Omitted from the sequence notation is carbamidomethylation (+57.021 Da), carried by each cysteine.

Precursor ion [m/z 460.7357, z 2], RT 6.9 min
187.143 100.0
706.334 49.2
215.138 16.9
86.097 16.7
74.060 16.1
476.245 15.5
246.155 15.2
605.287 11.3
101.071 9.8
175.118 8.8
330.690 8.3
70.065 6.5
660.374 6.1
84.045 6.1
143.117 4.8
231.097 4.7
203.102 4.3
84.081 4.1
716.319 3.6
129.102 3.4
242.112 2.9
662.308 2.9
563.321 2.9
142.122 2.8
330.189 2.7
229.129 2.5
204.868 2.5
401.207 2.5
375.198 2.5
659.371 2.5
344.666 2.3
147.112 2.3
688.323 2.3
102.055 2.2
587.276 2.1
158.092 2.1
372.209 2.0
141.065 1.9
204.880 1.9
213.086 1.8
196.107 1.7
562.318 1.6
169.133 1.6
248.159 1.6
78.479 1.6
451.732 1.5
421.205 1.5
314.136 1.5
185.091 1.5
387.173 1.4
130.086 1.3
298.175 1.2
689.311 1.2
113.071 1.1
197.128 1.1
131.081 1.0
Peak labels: 175.12: y1; 246.16: y2; 375.20: y3; 476.25: y4; 605.29: y5; 706.33: y6; 215.14: b2; 158.09: y1-17; 229.13: y2-17; 587.28: y5-18; 688.32: y6-18; 689.31: y6-17; 344.67: y6-18^2; 401.21: y7-18^2; 197.13: b2-18; 298.18: b3-18; 74.06: a1; 187.14: a2; 451.73: p-18^2; 203.10: internal TE-28; 213.09: internal TE-18; 231.10: internal TE; 84.05: immonium E-18; 86.10: immonium L/I; 102.06: immonium E
Matches: {"TLTETEAR": "99%"}
Mods: none; Chemical formula: C37H65N11O16; Calculated mass: 919.4611 Da; Error: -4.6 ppm; Intensity explained: 76%; Backbone bonds with an ion: 6 of 7

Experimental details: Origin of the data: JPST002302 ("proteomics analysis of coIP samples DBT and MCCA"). The sample analysed here came from Mus musculus. Conditions of this sample: genotype: wild type; treatment: anti-MCCA antibody pull-down. The digesting enzyme was trypsin. Data were collected with HCD fragmentation on Q Exactive.